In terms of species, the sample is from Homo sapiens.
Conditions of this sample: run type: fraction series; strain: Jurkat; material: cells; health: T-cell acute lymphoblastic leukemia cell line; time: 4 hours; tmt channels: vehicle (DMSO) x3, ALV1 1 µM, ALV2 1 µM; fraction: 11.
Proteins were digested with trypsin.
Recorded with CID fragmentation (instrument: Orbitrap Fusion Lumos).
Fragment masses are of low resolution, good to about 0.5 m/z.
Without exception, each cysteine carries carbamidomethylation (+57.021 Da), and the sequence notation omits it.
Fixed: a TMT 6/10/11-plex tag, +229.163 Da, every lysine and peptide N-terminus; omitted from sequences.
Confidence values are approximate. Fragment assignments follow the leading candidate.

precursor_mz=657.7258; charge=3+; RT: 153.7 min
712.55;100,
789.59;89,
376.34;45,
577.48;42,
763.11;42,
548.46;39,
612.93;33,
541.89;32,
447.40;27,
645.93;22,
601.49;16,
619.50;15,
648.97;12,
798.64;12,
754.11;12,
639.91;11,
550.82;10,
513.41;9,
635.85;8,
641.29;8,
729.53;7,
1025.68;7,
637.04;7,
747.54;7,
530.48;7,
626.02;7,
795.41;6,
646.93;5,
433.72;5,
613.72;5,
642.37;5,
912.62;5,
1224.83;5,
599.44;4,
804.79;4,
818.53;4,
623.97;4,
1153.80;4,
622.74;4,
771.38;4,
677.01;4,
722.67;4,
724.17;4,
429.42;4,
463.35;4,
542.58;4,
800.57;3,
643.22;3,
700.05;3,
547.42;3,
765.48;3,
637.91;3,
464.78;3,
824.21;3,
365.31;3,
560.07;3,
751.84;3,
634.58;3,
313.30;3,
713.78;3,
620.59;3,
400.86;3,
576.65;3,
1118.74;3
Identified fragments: b4 or b12^2+ at 712.55; b14-H2O^2+ at 789.59; y1 at 376.34; b9^2+ at 577.48; b13^2+ at 763.11; y3 at 548.46; b10^2+ at 612.93; b8^2+ at 541.89; y2 at 447.40; y4-H2O at 601.49; y4 at 619.50; b14^2+ at 798.64; b13-H2O^2+ at 754.11; b7^2+ at 513.41; y5-H2O at 729.53; b7 at 1025.68; y5 at 747.54; b6 at 912.62; b10 at 1224.83; b3 at 599.44; y6 at 818.53; b9 at 1153.80; b11^2+ at 677.01; y2-H2O at 429.42; y6-H2O at 800.57; y4 isotope at 620.59
Peptide matches:
1. IQQLT[Formyl]ALGAAQATAK | likely, 80%
Measured neutral mass: 1970.156 Da